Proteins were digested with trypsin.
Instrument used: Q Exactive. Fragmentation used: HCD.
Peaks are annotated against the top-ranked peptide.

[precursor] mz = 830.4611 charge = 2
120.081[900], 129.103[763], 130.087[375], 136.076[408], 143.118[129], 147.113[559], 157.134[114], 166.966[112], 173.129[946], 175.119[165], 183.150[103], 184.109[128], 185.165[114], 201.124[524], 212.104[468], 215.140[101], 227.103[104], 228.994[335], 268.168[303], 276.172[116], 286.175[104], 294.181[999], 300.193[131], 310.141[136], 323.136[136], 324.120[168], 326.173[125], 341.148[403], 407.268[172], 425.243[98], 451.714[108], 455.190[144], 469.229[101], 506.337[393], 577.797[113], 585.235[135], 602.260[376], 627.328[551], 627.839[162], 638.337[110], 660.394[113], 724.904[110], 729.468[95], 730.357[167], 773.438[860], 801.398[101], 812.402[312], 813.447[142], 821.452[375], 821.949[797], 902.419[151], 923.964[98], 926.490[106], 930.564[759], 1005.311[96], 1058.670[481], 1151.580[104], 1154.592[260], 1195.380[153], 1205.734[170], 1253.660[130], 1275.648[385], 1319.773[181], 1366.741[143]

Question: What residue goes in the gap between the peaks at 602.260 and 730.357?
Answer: The two peaks differ by 128.097; this matches lysine (K), residue mass 128.095.

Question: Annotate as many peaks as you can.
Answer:
y1 +K 147.113
y2 +F 294.181
y3 +I 407.268
y4 +V 506.337
y8 930.564
y9 +K 1058.670
y10 +F 1205.734
y11 +N 1319.773
y11++ 660.394
y12++ +E 724.904
y13++ +P 773.438
b2 +NP 212.104
b3 +E 341.148
b4 +N 455.190
b5 +F 602.260
b6 +K 730.357
b8 +VP 926.490
b10 +LD 1154.592
b10++ 577.797
b11 +V 1253.660
b11++ 627.328
b12 +I 1366.741
y1-H2O 129.103
y1-NH3 130.087
y2-H2O 276.172
b3-H2O 323.136
b3-NH3 324.120
b5-NH3 585.235
b7-NH3 812.402
a2 184.109
prec-H2O++ 821.452
prec-NH3++ 821.949
internal-PE 227.103
internal-PLD 326.173
internal-VPLD 425.243
immonium F 120.081

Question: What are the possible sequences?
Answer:
1. NPENFKVPLDVIFK (prob. 99%)

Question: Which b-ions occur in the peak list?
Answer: b2, b3, b4, b5, b6, b8, b10, b11 and b12.

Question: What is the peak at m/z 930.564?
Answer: m/z 930.564 is assigned as y8, that is, the last 8 residues (VPLDVIFK), charge 1+.

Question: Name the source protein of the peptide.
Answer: Lysosome-associated membrane glycoprotein 2 (Lamp2, P17047), residues 135 to 148.

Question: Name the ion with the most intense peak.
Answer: m/z 294.181 represents y2, namely the last 2 residues (FK), charge 1+.